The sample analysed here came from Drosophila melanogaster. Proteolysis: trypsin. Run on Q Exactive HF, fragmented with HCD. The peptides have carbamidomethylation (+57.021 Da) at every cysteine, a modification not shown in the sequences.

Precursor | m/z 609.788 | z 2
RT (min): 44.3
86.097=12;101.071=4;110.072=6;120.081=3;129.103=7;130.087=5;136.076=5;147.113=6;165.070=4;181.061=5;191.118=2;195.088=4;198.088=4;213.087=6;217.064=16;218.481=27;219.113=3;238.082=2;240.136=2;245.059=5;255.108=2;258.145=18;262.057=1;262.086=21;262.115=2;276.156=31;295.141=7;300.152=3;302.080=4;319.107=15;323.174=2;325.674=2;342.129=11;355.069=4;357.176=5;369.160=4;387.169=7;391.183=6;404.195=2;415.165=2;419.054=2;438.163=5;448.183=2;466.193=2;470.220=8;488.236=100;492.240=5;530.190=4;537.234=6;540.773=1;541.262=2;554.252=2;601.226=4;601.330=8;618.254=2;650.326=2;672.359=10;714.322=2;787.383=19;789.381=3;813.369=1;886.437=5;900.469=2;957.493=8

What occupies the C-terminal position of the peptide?
Lysine (K)

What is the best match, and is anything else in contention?
M[+15.9949]NGLDAIPDEK (0.99)

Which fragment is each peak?
86.097 → L/I immonium
129.103 → y_1-H2O
130.087 → y_1-NH3
147.113 → y_1
198.088 → b_2-CH4SO
213.087 → PD internal
245.059 → b_2-NH3
255.108 → b_3-CH4SO
258.145 → y_2-H2O
262.086 → b_2
276.156 → y_2
302.080 → b_3-NH3
319.107 → b_3
342.129 → PDE internal
357.176 → GLDA internal
391.183 → y_3
415.165 → b_4-NH3
470.220 → y_4-H2O
488.236 → y_4
530.190 → b_5-NH3
601.226 → b_6-NH3
618.254 → b_6
672.359 → y_6
787.383 → y_7
900.469 → y_8
957.493 → y_9

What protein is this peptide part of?
NADH dehydrogenase [ubiquinone] 1 alpha subcomplex subunit 1 (Q8SXW2), residues 61 to 71 (other genes whose proteins hold it: 1).

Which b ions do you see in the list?
b2, b3 and b6.

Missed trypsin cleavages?
None were missed.